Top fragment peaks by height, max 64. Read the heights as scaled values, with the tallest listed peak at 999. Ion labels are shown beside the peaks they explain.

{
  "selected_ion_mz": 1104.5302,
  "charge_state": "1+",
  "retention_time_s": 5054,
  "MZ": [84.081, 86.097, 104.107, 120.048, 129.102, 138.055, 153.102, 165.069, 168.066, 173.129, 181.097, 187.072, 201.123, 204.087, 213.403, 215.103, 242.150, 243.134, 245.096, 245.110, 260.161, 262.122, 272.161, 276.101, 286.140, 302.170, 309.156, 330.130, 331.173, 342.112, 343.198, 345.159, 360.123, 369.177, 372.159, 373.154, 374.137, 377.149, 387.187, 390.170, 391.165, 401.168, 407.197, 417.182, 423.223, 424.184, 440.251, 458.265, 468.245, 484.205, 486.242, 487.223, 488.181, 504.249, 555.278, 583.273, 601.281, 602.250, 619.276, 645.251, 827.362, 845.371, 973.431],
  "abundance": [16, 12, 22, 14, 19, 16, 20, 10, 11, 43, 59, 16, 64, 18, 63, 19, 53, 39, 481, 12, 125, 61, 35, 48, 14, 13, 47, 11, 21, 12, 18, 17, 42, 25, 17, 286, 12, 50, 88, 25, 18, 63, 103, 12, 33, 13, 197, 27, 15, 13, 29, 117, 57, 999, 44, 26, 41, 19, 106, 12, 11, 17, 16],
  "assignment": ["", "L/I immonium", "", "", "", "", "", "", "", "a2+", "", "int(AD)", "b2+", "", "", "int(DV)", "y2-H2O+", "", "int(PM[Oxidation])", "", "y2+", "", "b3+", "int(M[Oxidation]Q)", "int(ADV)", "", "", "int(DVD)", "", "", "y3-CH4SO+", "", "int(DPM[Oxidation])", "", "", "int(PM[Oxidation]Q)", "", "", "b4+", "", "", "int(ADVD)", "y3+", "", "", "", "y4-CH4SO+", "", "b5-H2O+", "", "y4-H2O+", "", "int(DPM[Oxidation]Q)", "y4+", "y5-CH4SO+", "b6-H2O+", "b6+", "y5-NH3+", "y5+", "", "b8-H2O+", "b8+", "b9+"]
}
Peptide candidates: {"SLADVDPM[Oxidation]QL": "firm, 99%"}
Calculated monoisotopic mass: 1103.5169 Da
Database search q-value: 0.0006
Protein: ATPase family AAA domain-containing protein 2 (ATAD2, Q6PL18)
Precursor neutral mass: 1103.523 Da
Order taken from the database: S1-L2

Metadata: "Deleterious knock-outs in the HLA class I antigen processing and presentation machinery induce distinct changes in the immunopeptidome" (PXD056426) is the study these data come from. The sample analysed here came from Homo sapiens. The study examines how knocking out single genes of the HLA class I antigen processing and presentation machinery (B2M, TAP1, TAP2, TAPBP, IRF2, PDIA3, ERAP1, GANAB, SPPL3, CANX, CALR) in isogenic HAP1 cells changes the presented immunopeptidome compared with wild type cells. Three biological replicates per clone were immunoprecipitated for HLA-I peptides and measured by DDA and DIA, alongside shotgun proteomics. Recorded for this sample: strain: HAP1; material: cultured cells; extract: HLA class I immunopeptides (W6/32 immunoprecipitation). Enzyme: none (no digestion step). Which instrument and fragmentation? Q Exactive HF and HCD.